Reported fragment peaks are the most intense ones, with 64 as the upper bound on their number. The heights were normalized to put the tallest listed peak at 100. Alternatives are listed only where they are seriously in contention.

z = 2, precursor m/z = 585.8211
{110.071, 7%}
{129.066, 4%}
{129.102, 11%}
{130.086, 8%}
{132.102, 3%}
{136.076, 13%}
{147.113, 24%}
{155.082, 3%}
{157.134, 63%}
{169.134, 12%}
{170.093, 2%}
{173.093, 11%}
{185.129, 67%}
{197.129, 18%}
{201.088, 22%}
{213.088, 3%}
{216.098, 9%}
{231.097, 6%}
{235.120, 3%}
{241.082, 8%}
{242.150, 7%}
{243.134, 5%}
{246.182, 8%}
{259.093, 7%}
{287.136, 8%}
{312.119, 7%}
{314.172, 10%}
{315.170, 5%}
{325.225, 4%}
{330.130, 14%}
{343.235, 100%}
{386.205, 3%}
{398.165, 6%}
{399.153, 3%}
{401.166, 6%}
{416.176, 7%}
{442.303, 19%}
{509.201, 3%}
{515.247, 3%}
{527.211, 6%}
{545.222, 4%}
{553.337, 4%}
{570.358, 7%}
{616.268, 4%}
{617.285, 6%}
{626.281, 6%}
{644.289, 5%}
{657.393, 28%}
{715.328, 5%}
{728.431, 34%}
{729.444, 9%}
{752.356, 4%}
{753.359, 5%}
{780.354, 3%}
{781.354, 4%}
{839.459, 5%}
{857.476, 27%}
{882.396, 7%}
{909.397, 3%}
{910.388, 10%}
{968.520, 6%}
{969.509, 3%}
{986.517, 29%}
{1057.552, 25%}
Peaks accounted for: {"y1 +K": 147.113, "y2 +V": 246.182, "y3 +P": 343.235, "y4 +V": 442.303, "y5 +Q": 570.358, "y6 +S": 657.393, "y7 +A": 728.431, "y8 +E": 857.476, "y9 +E": 986.517, "y10 +A": 1057.552, "b2 +IA": 185.129, "b3 +E": 314.172, "y1-H2O": 129.102, "y1-NH3": 130.086, "y3-H2O": 325.225, "y5-NH3": 553.337, "y8-H2O": 839.459, "a2": 157.134, "int(VP-CO)": 169.134, "int(AE-CO)": 173.093, "int(VP)": 197.129, "int(AE)": 201.088, "int(SQ)": 216.098, "int(EE-CO)": 231.097, "int(EE-H2O)": 241.082, "int(EE)": 259.093, "int(ASQ)": 287.136, "int(AEE-H2O)": 312.119, "int(AEE)": 330.130, "int(ASQV)": 386.205, "int(AEEA)": 401.166, "int(EASQ)": 416.176}
Leading candidate: IAEEASQVPVK (prob. 99%)
Mods: none; Chemical formula: C51H87N13O18; Error: -1.3 ppm; Matched intensity: 79%; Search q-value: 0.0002; Order not shown by the fragments: none

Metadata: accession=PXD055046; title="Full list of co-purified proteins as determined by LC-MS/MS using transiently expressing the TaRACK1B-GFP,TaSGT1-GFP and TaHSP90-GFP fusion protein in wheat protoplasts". organism=Triticum aestivum. The sample: material: protoplasts; genotype: transient expression of TaSGT1-GFP; treatment: bait TaSGT1-GFP; time: 16 h after transfection; extract: immunoprecipitation eluate. Enzyme used for proteolysis: trypsin. Fragmentation type: HCD.